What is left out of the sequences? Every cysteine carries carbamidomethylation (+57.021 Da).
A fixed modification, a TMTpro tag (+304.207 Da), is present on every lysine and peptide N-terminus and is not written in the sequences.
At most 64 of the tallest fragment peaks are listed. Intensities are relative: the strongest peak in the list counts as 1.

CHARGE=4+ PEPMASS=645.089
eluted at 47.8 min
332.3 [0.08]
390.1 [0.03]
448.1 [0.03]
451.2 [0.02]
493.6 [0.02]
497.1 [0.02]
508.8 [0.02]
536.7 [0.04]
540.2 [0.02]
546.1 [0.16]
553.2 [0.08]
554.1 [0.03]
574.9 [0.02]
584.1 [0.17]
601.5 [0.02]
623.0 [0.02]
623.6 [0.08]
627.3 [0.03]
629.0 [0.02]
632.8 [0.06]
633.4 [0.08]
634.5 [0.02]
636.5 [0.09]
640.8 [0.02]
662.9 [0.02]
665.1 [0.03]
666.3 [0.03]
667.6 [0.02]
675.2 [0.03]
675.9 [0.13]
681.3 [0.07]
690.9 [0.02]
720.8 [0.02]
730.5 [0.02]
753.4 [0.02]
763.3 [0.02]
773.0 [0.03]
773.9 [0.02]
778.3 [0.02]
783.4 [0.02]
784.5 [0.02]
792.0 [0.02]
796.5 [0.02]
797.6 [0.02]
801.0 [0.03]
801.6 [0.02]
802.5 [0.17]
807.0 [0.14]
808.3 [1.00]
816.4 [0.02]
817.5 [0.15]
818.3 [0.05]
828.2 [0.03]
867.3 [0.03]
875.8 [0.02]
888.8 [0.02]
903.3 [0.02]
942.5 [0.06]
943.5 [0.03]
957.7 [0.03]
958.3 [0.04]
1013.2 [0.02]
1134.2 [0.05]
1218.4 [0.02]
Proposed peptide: RSDKYTFENFQYQSR
Confidence in the match: firm
PTMs: only the fixed ones
Matched intensity: 21%
Backbone bonds with an ion: 6 of 14
Protein match: Myozenin-2 (MYOZ2, Q9NPC6)
Neutral mass: 2576.327 Da
Order taken from the database: R1-T6, F7-E8, Q13-R15
Fragment annotation:
390.1	y3
546.1	b8 3+
553.2	y4
554.1	y4 13C
584.1	b9 3+
675.9	b11 3+
681.3	y5
942.5	y7
943.5	y7 13C
1013.2	b11 2+
1218.4	y9

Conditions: The sample is from Homo sapiens. The study asks how extracellular matrix remodelling in heart failure changes the RNA-binding protein hnRNPC, its localisation to the sarcomeric Z-disk, and alternative splicing. The proteomics part uses hnRNPC immunoprecipitation and TMT-labelled quantitative proteomics. FASP tryptic digestion, TMTpro 16-plex or TMT 10-plex labelling, basic reversed-phase prefractionation into 10 concatenated fractions, nanoLC on C18 Orbitrap Fusion Lumos, data-dependent SPS-MS3 reporter quantitation. Digested with trypsin. Precursors were fragmented using CID; instrument: Orbitrap Fusion Lumos. Fragment masses are of low resolution, good to about 0.5 m/z.